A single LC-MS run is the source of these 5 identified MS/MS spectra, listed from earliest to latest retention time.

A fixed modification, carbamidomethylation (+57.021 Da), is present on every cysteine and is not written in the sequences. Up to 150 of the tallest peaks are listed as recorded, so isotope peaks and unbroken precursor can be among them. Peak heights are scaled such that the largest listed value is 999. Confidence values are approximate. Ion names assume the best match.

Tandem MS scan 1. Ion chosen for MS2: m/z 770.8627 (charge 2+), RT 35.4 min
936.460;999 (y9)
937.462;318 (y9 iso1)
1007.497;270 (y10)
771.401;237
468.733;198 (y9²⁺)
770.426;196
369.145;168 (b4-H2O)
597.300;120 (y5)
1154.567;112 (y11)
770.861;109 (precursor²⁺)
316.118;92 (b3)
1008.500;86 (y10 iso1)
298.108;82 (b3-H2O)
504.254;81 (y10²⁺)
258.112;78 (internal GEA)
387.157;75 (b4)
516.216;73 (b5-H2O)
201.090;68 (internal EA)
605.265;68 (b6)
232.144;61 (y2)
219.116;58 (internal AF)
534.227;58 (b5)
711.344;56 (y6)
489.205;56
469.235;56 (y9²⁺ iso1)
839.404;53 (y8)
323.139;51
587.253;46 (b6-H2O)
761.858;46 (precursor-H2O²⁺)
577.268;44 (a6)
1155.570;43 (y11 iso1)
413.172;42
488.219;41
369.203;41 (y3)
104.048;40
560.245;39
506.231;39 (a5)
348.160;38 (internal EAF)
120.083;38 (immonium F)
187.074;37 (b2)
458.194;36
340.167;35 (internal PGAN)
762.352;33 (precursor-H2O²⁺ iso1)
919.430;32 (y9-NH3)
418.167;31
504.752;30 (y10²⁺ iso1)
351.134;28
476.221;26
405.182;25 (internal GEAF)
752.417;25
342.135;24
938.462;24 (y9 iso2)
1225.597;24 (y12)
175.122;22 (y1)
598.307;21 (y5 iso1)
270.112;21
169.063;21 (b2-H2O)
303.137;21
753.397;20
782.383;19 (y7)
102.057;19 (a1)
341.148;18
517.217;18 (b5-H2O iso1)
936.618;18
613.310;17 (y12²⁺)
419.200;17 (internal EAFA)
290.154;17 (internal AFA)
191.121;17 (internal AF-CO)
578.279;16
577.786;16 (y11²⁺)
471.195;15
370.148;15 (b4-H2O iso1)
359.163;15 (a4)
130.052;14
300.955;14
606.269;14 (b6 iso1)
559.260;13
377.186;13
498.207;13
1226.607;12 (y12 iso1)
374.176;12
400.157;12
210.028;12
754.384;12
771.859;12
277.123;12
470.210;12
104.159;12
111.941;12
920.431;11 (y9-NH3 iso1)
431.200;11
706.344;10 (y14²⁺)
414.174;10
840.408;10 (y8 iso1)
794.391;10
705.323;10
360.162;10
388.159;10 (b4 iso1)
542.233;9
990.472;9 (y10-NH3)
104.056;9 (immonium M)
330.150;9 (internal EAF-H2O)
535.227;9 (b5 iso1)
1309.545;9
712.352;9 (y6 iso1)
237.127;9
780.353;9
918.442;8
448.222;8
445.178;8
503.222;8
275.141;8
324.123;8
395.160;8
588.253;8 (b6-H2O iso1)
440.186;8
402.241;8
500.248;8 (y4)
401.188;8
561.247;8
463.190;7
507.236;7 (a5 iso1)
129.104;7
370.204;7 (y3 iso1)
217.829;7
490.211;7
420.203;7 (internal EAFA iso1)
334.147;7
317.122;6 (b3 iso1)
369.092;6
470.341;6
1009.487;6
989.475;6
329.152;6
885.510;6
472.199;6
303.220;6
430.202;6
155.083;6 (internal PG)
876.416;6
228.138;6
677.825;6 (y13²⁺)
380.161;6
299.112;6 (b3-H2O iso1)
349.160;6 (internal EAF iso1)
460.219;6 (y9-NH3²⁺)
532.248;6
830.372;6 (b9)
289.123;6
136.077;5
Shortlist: {"EGEAFAPGANPMHGR": "99%"}
Error: +14.3 ppm
Neutral mass: 1539.711 Da

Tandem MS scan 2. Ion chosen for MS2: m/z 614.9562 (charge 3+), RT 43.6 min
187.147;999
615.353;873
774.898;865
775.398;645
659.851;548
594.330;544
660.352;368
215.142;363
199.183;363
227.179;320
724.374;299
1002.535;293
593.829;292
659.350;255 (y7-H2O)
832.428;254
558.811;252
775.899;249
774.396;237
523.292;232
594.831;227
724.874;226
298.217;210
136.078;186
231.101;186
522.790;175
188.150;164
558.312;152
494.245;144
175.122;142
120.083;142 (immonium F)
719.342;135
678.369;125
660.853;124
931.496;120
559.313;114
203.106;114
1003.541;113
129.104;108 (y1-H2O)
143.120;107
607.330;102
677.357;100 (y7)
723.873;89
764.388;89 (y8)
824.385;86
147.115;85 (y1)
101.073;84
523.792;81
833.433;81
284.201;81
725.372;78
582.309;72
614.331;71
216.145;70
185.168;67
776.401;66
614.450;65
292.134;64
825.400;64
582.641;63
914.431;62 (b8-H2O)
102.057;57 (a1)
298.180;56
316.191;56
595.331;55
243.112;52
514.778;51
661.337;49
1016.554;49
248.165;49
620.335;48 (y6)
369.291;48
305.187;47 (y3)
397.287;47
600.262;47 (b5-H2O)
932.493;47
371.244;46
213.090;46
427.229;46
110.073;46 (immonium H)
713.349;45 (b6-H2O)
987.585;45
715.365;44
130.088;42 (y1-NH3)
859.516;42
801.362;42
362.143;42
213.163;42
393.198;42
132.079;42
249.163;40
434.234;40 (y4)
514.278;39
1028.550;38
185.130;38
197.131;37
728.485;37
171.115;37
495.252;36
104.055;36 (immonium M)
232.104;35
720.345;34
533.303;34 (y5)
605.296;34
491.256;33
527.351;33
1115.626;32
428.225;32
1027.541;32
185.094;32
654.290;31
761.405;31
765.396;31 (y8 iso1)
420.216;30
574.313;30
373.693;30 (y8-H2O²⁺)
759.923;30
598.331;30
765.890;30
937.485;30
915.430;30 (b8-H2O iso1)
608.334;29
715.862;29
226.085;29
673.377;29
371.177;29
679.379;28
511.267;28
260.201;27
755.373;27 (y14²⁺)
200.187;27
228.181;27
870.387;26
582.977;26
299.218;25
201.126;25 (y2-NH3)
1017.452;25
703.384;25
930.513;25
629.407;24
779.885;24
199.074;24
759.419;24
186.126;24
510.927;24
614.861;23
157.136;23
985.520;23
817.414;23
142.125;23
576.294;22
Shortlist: {"EGFFHLSNM[+15.9949]SGSVESAK": "90%"}
Error: +11.6 ppm
From protein: Peptidase T (pepT, A0A1D2LGF3)
Species: Brochothrix thermosphacta
Neutral mass: 1841.847 Da

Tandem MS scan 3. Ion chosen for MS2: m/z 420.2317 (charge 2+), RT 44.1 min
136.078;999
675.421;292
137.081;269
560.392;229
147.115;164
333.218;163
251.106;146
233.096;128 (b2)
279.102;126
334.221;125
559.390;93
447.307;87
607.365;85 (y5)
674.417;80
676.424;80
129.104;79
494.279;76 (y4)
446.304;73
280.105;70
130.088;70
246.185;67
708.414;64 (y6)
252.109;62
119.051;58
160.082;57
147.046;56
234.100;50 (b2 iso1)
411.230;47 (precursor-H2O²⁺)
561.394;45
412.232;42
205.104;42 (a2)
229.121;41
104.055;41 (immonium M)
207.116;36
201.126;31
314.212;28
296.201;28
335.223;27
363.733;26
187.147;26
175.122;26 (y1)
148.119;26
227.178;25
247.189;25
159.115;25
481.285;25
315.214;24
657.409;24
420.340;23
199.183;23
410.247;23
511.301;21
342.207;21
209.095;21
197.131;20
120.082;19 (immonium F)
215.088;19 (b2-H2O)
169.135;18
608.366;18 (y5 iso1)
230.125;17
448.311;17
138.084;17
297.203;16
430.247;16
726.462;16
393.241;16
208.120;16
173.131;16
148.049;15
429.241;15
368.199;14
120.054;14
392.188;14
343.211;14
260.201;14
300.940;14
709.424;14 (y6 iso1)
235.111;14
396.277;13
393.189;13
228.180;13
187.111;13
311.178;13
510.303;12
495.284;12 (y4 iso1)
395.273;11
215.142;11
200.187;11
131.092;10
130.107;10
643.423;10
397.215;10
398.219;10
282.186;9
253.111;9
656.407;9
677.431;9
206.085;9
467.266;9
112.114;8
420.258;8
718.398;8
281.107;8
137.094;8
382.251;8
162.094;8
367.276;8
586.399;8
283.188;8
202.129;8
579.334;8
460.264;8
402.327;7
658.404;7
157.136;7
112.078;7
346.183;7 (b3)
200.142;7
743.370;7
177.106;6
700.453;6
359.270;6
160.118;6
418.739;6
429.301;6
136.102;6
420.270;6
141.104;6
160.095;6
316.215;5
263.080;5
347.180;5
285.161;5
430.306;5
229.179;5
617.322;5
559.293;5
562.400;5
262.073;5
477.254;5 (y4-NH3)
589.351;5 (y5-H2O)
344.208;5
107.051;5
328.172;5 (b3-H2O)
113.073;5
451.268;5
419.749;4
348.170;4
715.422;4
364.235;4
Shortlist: {"MTITFAR": "90%"}
Error: +14.0 ppm
Neutral mass: 838.449 Da

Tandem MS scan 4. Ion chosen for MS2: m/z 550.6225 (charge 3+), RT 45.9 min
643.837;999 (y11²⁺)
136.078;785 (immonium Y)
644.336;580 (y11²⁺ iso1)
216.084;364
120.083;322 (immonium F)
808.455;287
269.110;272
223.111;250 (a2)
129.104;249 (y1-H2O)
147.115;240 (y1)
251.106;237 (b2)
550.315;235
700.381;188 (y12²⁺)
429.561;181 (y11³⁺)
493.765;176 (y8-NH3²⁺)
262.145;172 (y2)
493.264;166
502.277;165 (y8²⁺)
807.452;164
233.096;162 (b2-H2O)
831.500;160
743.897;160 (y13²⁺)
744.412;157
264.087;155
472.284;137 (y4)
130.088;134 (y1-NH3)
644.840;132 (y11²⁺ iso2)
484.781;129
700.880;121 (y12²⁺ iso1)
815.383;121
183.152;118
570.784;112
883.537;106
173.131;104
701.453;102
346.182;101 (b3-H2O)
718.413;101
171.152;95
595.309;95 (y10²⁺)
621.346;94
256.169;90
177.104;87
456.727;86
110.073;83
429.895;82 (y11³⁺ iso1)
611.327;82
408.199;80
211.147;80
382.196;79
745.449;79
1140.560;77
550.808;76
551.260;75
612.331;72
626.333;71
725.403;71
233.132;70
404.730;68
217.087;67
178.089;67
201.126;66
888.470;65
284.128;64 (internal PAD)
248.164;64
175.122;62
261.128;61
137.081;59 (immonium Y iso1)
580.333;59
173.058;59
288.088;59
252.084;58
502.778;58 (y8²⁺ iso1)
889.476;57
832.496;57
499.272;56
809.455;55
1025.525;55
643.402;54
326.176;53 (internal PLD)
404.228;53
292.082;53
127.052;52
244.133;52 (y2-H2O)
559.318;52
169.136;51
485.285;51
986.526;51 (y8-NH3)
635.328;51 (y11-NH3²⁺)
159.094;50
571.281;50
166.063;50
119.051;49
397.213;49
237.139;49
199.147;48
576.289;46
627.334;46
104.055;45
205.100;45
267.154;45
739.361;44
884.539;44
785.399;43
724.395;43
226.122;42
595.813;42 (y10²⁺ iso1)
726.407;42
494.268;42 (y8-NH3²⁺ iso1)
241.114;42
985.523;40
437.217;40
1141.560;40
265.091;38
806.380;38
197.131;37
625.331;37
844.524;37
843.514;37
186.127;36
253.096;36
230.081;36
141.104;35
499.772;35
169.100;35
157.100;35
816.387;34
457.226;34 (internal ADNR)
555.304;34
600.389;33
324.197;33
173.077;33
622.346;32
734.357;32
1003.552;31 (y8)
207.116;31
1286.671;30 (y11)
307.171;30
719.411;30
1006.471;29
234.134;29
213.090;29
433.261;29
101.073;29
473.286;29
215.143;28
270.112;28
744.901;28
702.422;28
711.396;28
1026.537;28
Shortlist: {"YSLPADNRFNPLDK": "99%"}
Error: +15.0 ppm
From protein: Arginine repressor (argR, A0A1D2LVQ4)
Species: Brochothrix thermosphacta
Neutral mass: 1648.846 Da
Probable second peptide in the scan: IPYVIDYSK/2 at m/z 549.31, with b2 211.147, y3 397.213, b4 473.286, y5 625.331, y6 724.395

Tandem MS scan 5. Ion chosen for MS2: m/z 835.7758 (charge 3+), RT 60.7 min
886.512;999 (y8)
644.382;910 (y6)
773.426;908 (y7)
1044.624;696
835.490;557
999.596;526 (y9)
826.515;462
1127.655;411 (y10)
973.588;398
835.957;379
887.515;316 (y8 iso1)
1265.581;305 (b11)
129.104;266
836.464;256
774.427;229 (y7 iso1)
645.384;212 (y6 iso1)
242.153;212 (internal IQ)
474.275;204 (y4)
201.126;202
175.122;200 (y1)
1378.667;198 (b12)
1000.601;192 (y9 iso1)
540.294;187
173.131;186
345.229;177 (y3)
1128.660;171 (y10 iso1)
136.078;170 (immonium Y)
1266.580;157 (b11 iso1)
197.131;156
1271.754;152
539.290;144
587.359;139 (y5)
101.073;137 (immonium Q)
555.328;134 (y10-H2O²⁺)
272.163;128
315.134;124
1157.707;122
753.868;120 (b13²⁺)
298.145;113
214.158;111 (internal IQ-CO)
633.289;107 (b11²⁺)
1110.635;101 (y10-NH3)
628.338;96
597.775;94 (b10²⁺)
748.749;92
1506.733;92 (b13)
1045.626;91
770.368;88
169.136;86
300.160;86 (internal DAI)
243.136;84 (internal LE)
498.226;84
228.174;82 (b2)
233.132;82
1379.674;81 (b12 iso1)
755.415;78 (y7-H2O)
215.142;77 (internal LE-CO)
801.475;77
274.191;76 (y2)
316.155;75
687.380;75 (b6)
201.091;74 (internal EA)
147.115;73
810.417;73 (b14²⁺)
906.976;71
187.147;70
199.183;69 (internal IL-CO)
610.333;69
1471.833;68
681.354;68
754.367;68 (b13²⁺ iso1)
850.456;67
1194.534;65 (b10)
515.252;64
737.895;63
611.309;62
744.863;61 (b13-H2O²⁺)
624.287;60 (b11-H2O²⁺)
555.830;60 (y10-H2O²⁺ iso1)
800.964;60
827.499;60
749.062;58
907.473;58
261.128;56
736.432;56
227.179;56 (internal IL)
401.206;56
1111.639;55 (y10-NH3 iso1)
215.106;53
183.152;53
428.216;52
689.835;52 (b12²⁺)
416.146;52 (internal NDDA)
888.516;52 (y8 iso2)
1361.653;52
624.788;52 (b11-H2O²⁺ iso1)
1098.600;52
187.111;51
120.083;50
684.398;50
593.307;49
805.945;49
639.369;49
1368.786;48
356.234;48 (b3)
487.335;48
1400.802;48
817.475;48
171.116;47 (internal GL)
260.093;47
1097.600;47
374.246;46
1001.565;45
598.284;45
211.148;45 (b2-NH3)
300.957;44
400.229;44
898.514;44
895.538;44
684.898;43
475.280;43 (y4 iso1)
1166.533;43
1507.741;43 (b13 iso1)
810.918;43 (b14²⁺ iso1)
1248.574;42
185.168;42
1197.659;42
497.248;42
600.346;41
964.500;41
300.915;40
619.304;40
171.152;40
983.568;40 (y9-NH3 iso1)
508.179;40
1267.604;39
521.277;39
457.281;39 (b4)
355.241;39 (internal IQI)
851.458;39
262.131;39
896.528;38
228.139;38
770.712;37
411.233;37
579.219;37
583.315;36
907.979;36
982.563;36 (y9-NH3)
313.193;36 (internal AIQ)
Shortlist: {"VKQTTEYNDDAIQILEGLEAVR": "99%"}
Error: +11.9 ppm
From protein: DNA topoisomerase 4 subunit B (parE, A0A1D2L0P2)
Species: Brochothrix thermosphacta
Neutral mass: 2504.306 Da
Probable second peptide in the scan: TVAENIAFPLEIAGVK/2 at m/z 836.49, with y1 147.115, b2 201.126, b3 272.163, y4 374.246, b4 401.206, b5 515.252, b6 628.338, y8 826.515, y9 973.588, y10 1044.624, y11 1157.707, y12 1271.754, y13 1400.802, y14 1471.833

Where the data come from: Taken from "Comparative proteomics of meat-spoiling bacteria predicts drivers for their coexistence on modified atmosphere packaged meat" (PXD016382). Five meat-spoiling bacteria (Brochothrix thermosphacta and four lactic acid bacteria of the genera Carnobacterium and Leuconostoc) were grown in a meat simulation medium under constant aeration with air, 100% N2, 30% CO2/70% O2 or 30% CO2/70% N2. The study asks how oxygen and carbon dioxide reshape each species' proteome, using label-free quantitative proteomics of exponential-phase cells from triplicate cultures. The sample: material: bacterial cells; medium: meat simulation medium; time: exponential growth phase. Peptides were generated by digestion with trypsin. Instrument: Q Exactive HF-X; fragmentation: HCD.